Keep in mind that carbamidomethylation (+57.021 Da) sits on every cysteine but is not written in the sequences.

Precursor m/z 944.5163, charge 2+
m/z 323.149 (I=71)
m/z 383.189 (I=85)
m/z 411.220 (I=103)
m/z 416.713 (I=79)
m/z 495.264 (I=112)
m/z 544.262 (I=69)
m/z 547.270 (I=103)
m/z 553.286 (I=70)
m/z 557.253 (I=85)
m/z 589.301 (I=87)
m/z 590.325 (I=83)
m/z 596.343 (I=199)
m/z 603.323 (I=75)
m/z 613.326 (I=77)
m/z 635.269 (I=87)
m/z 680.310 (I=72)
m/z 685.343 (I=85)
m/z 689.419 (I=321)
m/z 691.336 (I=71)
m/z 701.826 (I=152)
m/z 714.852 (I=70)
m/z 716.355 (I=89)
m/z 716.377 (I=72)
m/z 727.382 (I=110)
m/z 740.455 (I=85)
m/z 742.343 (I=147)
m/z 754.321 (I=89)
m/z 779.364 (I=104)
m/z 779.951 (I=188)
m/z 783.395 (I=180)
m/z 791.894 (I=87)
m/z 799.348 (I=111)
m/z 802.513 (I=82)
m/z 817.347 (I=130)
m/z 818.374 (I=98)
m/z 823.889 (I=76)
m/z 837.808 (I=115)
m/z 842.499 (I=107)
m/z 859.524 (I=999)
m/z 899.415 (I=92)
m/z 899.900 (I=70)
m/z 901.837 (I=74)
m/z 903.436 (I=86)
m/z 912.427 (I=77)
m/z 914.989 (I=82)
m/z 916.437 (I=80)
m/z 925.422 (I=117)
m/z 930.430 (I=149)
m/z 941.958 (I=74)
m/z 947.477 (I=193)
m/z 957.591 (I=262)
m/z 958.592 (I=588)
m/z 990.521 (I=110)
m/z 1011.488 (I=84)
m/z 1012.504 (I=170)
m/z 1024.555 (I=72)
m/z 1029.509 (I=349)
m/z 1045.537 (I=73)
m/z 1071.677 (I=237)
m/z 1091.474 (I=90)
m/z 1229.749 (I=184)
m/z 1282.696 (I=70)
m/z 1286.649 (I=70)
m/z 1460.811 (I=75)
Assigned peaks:
411.220 → b4-H2O
544.262 → b5
689.419 → y6
799.348 → b8-H2O
842.499 → y8-NH3
859.524 → y8
912.427 → b9-H2O
958.592 → y9
1011.488 → b10-H2O
1029.509 → b10
1071.677 → y10
1229.749 → y12
1286.649 → b13
Ranking:
  LDSLDDSALVGLSTQLLK, 0.90
Monoisotopic mass: 1887.0201 Da
Precursor error: -1.1 ppm
Share of listed intensity explained: 39%
Precursor neutral mass: 1887.018 Da
Order not fixed by the main ion series: L1-D5, S7-A8, G11-L12, T14-K18

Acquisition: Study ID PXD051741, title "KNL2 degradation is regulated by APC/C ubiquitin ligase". Sampled organism(s): Arabidopsis thaliana. Protease: trypsin. Instrument | maXis.